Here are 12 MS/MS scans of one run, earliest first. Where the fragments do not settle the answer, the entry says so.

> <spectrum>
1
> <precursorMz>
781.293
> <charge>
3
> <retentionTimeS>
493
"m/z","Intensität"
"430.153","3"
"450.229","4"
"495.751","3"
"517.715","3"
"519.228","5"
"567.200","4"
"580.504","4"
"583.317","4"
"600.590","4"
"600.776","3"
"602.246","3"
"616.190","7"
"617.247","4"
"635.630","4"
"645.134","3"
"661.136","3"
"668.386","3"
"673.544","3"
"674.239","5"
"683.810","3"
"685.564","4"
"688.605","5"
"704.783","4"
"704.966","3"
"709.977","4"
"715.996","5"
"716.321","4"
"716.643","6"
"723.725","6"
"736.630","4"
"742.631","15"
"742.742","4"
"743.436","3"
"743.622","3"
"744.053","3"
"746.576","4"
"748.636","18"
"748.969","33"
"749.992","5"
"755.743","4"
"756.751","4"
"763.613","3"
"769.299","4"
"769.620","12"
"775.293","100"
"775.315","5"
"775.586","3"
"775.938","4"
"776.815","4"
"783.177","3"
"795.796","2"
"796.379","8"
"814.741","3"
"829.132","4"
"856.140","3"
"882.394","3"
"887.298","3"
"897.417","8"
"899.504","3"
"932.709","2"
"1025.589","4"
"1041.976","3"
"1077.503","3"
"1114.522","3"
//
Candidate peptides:
1. ERS[+79.9663]RTGS[+79.9663]ES[+79.9663]SQTGTSTTSSR	outside chance, 20%
2. ERS[+79.9663]RTGSES[+79.9663]S[+79.9663]QTGTSTTSSR	outside chance, 10%
3. ERS[+79.9663]RT[+79.9663]GSES[+79.9663]SQTGTSTTSSR	outside chance, 10%
4. ERSRT[+79.9663]GS[+79.9663]ES[+79.9663]SQTGTSTTSSR	outside chance, 5%
5. none of these	uncertain, 55%
Fragment matches, assuming the first: parent-H2O+++ = 775.293, parent-H3PO4+++ isotope = 748.969, parent-H3PO4+++ = 748.636, y9 = 897.417, y8 = 796.379, b11-H3PO4++ = 674.239, y13++ = 704.783, y4 = 450.229, b15-H2O++ = 887.298

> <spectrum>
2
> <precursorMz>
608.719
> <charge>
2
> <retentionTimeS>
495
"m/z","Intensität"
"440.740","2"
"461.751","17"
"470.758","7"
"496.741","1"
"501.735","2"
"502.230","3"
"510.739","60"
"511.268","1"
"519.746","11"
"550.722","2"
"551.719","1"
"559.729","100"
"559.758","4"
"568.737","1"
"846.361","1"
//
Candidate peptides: unknown

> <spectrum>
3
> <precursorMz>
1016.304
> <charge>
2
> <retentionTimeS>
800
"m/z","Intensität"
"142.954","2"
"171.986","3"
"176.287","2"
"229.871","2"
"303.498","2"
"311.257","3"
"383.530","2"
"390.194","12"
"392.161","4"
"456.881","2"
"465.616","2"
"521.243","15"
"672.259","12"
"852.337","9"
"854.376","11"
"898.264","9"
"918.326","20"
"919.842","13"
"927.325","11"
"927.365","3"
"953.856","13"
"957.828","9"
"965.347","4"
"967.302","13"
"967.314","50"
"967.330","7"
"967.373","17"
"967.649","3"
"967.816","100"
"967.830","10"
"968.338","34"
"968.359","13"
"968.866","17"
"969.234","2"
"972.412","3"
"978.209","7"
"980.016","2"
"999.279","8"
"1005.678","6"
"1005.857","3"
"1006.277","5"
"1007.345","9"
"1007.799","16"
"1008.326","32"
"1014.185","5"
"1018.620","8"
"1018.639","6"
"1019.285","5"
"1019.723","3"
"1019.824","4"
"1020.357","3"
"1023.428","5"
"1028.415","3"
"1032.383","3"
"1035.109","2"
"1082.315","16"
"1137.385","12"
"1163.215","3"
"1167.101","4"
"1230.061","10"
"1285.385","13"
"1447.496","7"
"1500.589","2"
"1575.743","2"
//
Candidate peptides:
1. Y[+79.9663]RS[+79.9663]S[+79.9663]EDSDSEDMENK	outside chance, 30%
2. none of these	favoured, 70%
Fragment matches: parent-H3PO4++ = 967.314, y8 = 967.373, parent-NH3++ = 1007.799, y4 = 521.243, y3 = 390.194, y7 = 852.337, b6 = 978.209

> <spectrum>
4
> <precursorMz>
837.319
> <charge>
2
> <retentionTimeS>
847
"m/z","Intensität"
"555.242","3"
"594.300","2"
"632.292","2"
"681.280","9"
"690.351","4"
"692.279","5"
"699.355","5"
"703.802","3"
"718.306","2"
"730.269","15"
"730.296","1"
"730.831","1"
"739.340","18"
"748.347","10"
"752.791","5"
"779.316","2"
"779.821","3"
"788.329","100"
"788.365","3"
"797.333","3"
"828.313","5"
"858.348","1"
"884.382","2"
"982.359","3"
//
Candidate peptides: unassigned

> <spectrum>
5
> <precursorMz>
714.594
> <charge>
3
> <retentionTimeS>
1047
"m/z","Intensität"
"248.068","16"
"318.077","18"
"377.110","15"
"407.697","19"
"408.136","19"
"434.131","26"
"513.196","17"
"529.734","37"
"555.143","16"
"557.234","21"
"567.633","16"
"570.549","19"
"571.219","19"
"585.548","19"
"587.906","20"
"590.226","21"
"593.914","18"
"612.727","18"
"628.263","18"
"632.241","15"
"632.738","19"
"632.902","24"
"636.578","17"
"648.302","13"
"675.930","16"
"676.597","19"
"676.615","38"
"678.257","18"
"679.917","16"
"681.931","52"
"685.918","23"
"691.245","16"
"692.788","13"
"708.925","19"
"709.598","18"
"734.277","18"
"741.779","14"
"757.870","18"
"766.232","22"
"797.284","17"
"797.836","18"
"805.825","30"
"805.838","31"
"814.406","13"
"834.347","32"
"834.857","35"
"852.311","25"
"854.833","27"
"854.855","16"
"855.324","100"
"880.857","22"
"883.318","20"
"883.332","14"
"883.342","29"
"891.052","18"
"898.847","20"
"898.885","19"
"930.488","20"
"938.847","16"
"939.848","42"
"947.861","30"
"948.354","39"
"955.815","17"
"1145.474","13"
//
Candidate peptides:
1. SC[+57.0215]EGPEEESEDDS[+79.9663]HLEGR	uncertain, 55%
2. SC[+57.0215]EGPEEES[+79.9663]EDDSHLEGR	outside chance, 15%
3. none of these	outside chance, 30%
Fragment matches, assuming the first: parent-H3PO4+++ = 681.931, y16++ isotope = 948.354, y15-H3PO4++ = 834.347, y14-H3PO4++ = 805.838, y16++ = 947.861, y14++ = 854.833, b4 = 434.131, y16-H3PO4++ = 898.847, parent-NH3+++ = 708.925, y11-H3PO4++ = 628.263, y10++ = 612.727, b16++ = 955.815, y13-H2O++ = 797.284, y16-H2O++ = 938.847, b2 = 248.068, b3 = 377.110, y15++ = 883.332, y12++ = 741.779, y12-H3PO4++ = 692.788

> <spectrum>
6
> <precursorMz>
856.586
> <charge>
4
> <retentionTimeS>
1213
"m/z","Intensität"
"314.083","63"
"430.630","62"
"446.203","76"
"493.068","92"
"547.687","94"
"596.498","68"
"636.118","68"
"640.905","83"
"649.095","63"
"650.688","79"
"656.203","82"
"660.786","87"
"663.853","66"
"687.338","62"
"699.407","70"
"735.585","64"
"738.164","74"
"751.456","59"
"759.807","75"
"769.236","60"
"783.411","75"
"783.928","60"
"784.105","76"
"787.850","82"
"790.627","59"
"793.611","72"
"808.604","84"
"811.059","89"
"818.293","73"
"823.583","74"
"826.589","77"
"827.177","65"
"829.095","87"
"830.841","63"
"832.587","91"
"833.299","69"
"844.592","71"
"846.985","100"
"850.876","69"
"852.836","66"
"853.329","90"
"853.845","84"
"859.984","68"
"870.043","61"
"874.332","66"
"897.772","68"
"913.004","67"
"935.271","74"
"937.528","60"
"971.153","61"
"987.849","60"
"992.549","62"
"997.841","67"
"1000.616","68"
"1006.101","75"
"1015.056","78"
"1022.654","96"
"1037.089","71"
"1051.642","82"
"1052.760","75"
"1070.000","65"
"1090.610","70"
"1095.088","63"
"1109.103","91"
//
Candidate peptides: unknown

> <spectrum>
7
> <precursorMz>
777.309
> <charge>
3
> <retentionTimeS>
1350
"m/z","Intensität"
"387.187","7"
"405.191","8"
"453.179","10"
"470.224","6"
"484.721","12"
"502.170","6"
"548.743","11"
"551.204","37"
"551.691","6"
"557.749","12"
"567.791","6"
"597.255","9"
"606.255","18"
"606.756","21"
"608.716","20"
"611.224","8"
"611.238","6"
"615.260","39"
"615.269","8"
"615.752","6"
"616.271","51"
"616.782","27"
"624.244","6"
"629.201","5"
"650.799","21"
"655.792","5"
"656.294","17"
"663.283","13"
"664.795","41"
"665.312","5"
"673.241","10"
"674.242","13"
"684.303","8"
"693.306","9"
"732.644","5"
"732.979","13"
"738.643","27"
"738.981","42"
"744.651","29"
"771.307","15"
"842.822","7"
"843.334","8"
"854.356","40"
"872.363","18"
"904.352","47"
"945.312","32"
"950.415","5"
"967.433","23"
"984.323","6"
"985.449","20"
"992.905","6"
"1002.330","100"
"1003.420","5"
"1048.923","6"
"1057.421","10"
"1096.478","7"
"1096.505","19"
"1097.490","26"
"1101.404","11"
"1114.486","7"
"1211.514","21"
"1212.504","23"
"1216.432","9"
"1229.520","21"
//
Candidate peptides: unidentified

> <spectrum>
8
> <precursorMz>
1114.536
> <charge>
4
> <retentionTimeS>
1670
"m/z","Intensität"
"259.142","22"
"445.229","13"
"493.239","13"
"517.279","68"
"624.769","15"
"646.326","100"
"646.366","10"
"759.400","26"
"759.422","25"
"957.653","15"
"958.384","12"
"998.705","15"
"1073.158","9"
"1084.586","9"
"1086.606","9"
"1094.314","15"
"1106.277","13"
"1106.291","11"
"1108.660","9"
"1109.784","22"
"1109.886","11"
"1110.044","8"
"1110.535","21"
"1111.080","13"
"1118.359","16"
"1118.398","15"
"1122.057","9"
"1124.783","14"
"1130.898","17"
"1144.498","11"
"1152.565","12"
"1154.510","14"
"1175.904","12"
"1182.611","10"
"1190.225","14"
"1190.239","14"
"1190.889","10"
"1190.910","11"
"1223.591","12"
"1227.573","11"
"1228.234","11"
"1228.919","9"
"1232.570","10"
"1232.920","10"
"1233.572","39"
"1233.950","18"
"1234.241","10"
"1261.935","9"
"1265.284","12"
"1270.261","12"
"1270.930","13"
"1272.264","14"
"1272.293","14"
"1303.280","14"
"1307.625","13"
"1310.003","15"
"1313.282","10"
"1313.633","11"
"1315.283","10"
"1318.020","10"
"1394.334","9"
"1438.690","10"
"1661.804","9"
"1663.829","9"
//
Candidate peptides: none found

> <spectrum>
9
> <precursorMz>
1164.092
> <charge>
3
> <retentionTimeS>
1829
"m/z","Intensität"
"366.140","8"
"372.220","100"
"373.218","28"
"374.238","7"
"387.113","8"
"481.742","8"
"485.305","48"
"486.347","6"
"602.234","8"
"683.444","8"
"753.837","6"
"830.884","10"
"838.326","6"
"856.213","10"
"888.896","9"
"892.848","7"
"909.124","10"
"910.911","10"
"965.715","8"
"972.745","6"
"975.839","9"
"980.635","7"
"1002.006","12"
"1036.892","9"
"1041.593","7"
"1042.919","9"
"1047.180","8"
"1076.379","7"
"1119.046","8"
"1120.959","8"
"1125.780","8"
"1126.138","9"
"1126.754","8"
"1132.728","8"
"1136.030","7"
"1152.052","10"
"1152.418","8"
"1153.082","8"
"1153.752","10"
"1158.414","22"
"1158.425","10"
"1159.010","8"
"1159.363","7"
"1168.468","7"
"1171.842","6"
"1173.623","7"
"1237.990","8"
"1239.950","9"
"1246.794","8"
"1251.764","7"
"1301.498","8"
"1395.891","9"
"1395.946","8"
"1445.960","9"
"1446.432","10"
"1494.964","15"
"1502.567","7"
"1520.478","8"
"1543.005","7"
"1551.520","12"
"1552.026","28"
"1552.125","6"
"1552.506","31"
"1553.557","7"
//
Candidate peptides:
1. EVEEDSEDEEM[+15.9949]SEDEEDDS[+79.9663]S[+79.9663]GEEVVIPQK via the M+1 peak	outside chance, 20%
2. EVEEDS[+79.9663]EDEEM[+15.9949]SEDEEDDSS[+79.9663]GEEVVIPQK via the M+1 peak	outside chance, 10%
3. EVEEDS[+79.9663]EDEEM[+15.9949]SEDEEDDS[+79.9663]SGEEVVIPQK via the M+1 peak	outside chance, 10%
4. EVEEDSEDEEM[+15.9949]S[+79.9663]EDEEDDSS[+79.9663]GEEVVIPQK via the M+1 peak	outside chance, 5%
5. none of these	uncertain, 55%
Fragment matches, assuming the first: y3 = 372.220, y4 = 485.305, y6 = 683.444, b5 = 602.234, y18++ = 1076.379

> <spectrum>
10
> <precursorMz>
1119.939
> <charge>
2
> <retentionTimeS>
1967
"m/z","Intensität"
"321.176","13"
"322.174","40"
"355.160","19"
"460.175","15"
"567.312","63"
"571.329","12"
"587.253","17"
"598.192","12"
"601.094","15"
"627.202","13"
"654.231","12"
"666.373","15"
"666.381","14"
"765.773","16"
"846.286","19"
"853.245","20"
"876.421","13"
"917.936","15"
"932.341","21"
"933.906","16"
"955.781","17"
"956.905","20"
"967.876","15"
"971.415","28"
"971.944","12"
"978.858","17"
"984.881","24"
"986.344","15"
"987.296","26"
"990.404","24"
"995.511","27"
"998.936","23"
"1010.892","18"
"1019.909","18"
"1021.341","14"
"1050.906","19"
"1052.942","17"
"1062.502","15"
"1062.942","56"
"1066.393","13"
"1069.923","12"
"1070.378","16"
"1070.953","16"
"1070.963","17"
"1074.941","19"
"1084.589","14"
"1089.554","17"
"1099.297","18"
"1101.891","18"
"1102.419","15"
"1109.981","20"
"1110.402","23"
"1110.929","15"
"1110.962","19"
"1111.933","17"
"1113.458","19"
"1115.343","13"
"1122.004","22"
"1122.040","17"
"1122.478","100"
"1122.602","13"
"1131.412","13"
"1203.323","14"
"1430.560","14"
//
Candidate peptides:
1. EAATSS[+79.9663]DDEEEDDVVFVSSK	uncertain, 40%
2. EAATS[+79.9663]SDDEEEDDVVFVSSK	outside chance, 25%
3. EAAT[+79.9663]SSDDEEEDDVVFVSSK	outside chance, 15%
4. none of these	outside chance, 20%
Fragment matches, assuming the first: y5 = 567.312, y9 = 995.511, b4-H2O = 355.160, y18++ = 1019.909, y18-H2O++ = 1010.892, parent-H3PO4++ = 1070.953, parent-H2O++ = 1110.929, y6 = 666.381, y3 = 321.176, b6 = 627.202, b10 = 1115.343

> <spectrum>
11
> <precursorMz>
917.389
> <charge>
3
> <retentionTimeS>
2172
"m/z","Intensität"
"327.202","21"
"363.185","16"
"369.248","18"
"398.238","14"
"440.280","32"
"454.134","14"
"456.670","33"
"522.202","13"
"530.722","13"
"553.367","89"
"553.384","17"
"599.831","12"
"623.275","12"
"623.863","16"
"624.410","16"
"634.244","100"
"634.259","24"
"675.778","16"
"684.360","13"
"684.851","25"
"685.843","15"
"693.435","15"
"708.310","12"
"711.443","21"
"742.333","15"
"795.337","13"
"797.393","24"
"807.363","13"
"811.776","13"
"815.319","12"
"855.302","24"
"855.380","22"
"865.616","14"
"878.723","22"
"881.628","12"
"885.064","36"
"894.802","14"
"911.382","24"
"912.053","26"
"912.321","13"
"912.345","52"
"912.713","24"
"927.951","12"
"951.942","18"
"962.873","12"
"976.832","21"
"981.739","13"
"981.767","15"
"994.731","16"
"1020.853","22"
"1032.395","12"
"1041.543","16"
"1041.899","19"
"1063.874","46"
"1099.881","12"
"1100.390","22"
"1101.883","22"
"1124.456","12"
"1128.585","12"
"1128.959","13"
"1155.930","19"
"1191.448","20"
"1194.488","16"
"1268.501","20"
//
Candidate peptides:
1. LAALALASSENSSS[+79.9663]TPEEC[+57.0215]EEMSEK	uncertain, 45%
2. LAALALASSENSSST[+79.9663]PEEC[+57.0215]EEMSEK	outside chance, 25%
3. LAALALASSENSS[+79.9663]STPEEC[+57.0215]EEMSEK	outside chance, 25%
Fragment matches, assuming the first: y10++ = 634.244, b6 = 553.367, y7 = 912.345, y18++ = 1063.874, y7++ = 456.670, b5 = 440.280, y14++ = 855.302, parent-H2O+++ = 911.382, b8 = 711.443, internal-AALA = 327.202, y16++ = 976.832, y21++ = 1191.448, y20++ = 1155.930, b4 = 369.248, y3 = 363.185, b11 = 1041.543, b7 = 624.410, b8-H2O = 693.435, y15++ = 912.321, y13++ = 811.776, b12 = 1128.585, y5 = 623.275

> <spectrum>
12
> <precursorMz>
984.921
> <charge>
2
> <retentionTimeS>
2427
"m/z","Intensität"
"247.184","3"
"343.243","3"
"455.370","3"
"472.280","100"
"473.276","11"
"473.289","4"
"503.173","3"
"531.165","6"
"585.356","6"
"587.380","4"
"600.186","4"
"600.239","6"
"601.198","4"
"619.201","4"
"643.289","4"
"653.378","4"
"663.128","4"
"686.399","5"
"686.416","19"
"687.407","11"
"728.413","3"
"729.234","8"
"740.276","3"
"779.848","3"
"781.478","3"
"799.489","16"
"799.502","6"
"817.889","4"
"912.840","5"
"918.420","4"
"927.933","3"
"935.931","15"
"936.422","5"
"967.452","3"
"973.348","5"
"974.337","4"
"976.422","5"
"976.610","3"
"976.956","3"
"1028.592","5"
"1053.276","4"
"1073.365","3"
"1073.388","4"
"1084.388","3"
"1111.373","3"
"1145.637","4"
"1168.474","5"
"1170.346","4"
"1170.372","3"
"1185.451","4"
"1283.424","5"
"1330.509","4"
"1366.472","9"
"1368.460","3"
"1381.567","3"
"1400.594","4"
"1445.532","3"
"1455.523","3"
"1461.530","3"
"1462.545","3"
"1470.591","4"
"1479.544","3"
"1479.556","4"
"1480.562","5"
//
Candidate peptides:
1. GDDQDS[+79.9663]EDEVLTIPEVK	probable, 90%
Fragment matches: y4 = 472.280, y6 = 686.416, y7 = 799.489, parent-H3PO4++ = 935.931, b12-H2O = 1366.472, b7-H3PO4 = 729.234, y5 = 585.356, b5 = 531.165, b13-H2O isotope = 1480.562, b11 = 1283.424, b10 = 1170.346, b6-H3PO4 = 600.186, b9-H2O = 1053.276, b11-H3PO4 = 1185.451, b13-H2O = 1479.556, y7-H2O = 781.478, a5 = 503.173

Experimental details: Source organism: Homo sapiens. Sample conditions: strain: HEK293T; material: cell lysate; extract: TiO2 phosphopeptide enrichment. Digestion of the proteins employed trypsin.